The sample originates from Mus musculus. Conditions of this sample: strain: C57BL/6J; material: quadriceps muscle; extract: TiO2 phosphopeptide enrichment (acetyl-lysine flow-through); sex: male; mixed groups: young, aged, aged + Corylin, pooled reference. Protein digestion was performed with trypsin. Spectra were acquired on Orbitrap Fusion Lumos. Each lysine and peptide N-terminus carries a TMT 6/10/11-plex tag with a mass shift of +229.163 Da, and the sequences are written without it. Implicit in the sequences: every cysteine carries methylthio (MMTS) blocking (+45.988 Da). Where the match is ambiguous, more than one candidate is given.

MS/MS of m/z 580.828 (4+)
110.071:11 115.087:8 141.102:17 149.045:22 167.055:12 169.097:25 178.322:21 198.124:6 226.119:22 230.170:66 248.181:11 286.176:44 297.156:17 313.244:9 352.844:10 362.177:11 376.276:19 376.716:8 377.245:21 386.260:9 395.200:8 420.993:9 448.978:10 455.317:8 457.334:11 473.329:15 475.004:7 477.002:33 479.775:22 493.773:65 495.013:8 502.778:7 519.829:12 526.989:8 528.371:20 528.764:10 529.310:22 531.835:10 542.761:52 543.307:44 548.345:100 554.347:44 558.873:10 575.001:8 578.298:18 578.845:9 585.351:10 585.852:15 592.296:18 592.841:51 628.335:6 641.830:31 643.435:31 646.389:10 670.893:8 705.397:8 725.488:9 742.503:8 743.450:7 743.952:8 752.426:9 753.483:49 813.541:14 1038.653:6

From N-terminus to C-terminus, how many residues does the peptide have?
17 amino acid residues.

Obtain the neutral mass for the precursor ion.
That works out to 2319.283 Da: (m/z − 1.00728) × 4.

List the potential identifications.
RPAS[+79.9663]EPHVVPQAVKPAV
Match probability: 99%

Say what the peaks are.
- 110.071: imm H
- 230.170: cleaved tag
- 286.176: y3
- 297.156: int(PQA)
- 362.177: b7+++
- 376.716: b5-H3PO4++
- 395.200: b8+++
- 493.773: b7-H3PO4++
- 519.829: y8++
- 528.371: int(AVK)
- 542.761: b7++
- 543.307: b8-H3PO4++
- 592.296: b8++
- 592.841: b9-H3PO4++
- 641.830: b9++
- 643.435: y4
- 705.397: b11-H3PO4++
- 742.503: y5
- 752.426: b5-H3PO4
- 753.483: int(PQAVK)
- 813.541: y6
- 1038.653: y8

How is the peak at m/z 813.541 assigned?
It is y6 at m/z 813.541: the last 6 residues (AVKPAV), charge 1+.

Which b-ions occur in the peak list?
b7, b8 and b9.

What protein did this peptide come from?
Titin (Ttn, A2ASS6), residues 753 to 769.

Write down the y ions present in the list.
y3, y4, y5, y6 and y8.